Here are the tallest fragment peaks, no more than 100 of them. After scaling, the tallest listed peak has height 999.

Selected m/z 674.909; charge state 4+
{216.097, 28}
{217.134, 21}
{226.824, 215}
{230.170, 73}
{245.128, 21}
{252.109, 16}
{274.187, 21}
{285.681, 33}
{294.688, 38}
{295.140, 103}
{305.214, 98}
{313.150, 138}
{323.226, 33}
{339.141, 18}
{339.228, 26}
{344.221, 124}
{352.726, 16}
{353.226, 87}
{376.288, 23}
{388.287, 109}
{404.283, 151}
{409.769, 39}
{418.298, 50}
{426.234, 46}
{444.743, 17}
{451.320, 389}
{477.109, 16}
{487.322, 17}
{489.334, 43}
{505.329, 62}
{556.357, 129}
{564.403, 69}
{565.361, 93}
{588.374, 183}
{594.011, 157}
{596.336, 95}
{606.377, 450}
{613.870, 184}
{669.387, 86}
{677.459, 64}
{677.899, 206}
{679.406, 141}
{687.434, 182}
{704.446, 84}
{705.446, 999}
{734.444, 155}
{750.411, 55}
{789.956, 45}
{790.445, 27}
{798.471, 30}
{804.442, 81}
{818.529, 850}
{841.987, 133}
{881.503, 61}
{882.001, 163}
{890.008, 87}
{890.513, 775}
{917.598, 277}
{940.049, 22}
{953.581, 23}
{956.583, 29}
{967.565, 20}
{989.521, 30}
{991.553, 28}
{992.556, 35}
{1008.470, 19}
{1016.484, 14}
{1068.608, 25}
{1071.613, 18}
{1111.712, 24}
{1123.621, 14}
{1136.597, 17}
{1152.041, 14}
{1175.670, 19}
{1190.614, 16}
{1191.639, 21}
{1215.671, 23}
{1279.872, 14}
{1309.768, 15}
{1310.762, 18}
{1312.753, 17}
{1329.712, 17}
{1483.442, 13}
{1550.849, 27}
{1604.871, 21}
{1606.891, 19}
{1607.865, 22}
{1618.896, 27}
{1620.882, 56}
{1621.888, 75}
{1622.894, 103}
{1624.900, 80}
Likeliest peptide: (tmtpro)-VTTVLVPSQLQDK(tmtpro)NNK(tmtpro), 99%
Calculated monoisotopic mass: 2695.6054 Da
Share of listed intensity explained: 70%
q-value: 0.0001
Residues whose order the peaks leave open: none
Explained peaks:
216.097 SQ internal
295.140 PSQ-H2O internal
305.214 tag ion
313.150 PSQ internal
376.288 a1
404.283 b1
426.234 PSQL internal
451.320 y1
487.322 b2-H2O
505.329 b2
556.357 y4²⁺
565.361 y2
594.011 y10³⁺
606.377 b3
613.870 y5²⁺
669.387 y6-NH3²⁺
677.899 y6²⁺
679.406 y3
687.434 b4-H2O
705.446 b4
734.444 y7²⁺
789.956 y8-NH3²⁺
798.471 y8²⁺
818.529 b5
841.987 y9²⁺
881.503 y10-H2O²⁺
882.001 y10-NH3²⁺
890.513 y10²⁺
917.598 b6
940.049 y11²⁺
1111.712 y4

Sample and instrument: The proteins had been digested by trypsin. The data come from Orbitrap Fusion Lumos.